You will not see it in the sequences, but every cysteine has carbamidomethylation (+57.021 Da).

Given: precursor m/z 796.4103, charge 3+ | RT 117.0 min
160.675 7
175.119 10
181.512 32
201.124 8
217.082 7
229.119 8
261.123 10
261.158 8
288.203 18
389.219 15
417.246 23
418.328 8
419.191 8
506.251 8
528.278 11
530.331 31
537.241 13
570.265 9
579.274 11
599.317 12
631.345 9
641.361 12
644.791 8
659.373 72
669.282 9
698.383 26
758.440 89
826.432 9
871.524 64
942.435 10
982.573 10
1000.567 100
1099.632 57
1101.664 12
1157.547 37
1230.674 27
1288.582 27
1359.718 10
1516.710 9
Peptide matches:
1. VNKADAVQDSEMVELVELEIR: 0.99
Modified residues: none | Chemical formula: C101H171N27O37S | Calculated monoisotopic mass: 2386.2050 Da | Error: +1.7 ppm | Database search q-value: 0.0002 | Taxon: Homo sapiens | Residues whose order the peaks leave open: V1-D5, Q8-S10
Fragment matches:
y8	1000.567
y6	758.440
y5	659.373
y7	871.524
y9	1099.632
b11	1157.547
y4	530.331
b12	1288.582
y10	1230.674
b7	698.383
y3	417.246
y2	288.203
y5-18	641.361
b6	599.317
b5	528.278
b11^2+	579.274
y1	175.119
y11	1359.718
b11-18^2+	570.265
internal-VE	229.119
internal-VE-28	201.124
b12^2+	644.791
internal-SE	217.082

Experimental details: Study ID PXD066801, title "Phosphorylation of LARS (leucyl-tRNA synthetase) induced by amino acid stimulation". The sample under study is from Homo sapiens. Conditions of this sample: strain: HEK293T; material: cells; genotype: overexpression of FLAG-tagged LARS; extract: anti-FLAG affinity purification, in-gel digest of LARS band. Protein cleavage by trypsin. Tandem mass spectra were obtained on Orbitrap Eclipse.